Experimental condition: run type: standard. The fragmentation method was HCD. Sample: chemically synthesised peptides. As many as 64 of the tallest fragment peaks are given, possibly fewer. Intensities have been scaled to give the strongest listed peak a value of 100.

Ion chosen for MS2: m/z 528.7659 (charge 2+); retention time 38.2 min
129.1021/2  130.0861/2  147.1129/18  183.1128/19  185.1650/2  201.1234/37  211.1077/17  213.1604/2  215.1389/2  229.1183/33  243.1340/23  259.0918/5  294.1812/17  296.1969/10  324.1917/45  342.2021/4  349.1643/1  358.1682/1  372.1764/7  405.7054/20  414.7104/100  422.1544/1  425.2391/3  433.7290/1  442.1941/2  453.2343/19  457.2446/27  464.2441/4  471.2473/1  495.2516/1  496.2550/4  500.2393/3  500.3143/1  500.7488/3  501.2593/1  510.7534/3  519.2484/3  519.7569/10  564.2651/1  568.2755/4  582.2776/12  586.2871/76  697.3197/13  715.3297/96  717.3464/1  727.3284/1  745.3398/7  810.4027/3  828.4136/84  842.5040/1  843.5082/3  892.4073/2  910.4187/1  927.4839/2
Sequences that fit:
  EVLEEYFK 0.99
Theoretical neutral mass: 1055.5175 Da | Error: -0.3 ppm | Explained intensity: 92% | Measured neutral mass: 1055.517 Da | Residues whose order the peaks leave open: none
What each peak is: 147.1129 = y1, 294.1812 = y2, 457.2446 = y3, 586.2871 = y4, 715.3297 = y5, 358.1682 = y5^2, 828.4136 = y6, 414.7104 = y6^2, 927.4839 = y7, 464.2441 = y7^2, 229.1183 = b2, 342.2021 = b3, 471.2473 = b4, 910.4187 = b7, 129.1021 = y1-H2O, 130.0861 = y1-NH3, 568.2755 = y4-H2O, 697.3197 = y5-H2O, 349.1643 = y5-H2O^2, 810.4027 = y6-H2O, 405.7054 = y6-H2O^2, 211.1077 = b2-H2O, 324.1917 = b3-H2O, 453.2343 = b4-H2O, 582.2776 = b5-H2O, 745.3398 = b6-H2O, 892.4073 = b7-H2O, 201.1234 = a2, 519.7569 = precursor-H2O^2, 185.1650 = int(VL-CO), 213.1604 = int(VL), 215.1389 = int(LE-CO), 243.1340 = int(LE), 259.0918 = int(EE), 372.1764 = int(LEE), 422.1544 = int(EEY)